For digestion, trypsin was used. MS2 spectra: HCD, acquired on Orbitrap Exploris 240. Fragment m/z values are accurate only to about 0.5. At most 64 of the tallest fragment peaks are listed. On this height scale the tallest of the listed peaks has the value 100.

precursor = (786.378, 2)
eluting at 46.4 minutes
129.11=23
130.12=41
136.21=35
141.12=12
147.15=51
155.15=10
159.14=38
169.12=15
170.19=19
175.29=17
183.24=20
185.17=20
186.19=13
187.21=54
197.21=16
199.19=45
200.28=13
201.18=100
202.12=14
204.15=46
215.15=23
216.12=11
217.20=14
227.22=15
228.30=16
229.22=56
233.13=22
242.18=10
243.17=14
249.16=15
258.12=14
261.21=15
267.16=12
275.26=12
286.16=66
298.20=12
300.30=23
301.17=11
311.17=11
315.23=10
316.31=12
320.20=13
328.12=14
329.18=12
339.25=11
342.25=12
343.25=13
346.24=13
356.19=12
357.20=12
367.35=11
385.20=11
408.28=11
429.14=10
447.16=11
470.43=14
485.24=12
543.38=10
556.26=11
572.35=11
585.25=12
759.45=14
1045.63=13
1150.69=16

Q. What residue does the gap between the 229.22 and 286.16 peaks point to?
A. The distance between the peaks is 56.94, which fits the residue mass of glycine (G), 57.02.

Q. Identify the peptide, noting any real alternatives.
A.
* DIGVWEIHEAFAGQ: 99%

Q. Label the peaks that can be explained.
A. y1 at 147.15 | y2 at 204.15 | y3 at 275.26 | y7 at 759.45 | b2 at 229.22 | b3 at 286.16 | b4 at 385.20 | b10 at 1150.69 | y1-H2O at 129.11 | y1-NH3 at 130.12 | b4-H2O at 367.35 | a2 at 201.18 | a5 at 543.38 | a3 or y3-NH3 at 258.12 | immonium W at 159.14

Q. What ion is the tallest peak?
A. Peak at m/z 201.18, assigned a2: the first 2 residues (DI), charge 1+, minus CO.

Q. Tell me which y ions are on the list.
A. y1, y2, y3 and y7.

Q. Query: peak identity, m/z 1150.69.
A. m/z 1150.69 is b10: the first 10 residues (DIGVWEIHEA), charge 1+.

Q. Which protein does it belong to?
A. acetyl-CoA C-acyltransferase (551775, A0A7M7RCD8), residues 361 to 374.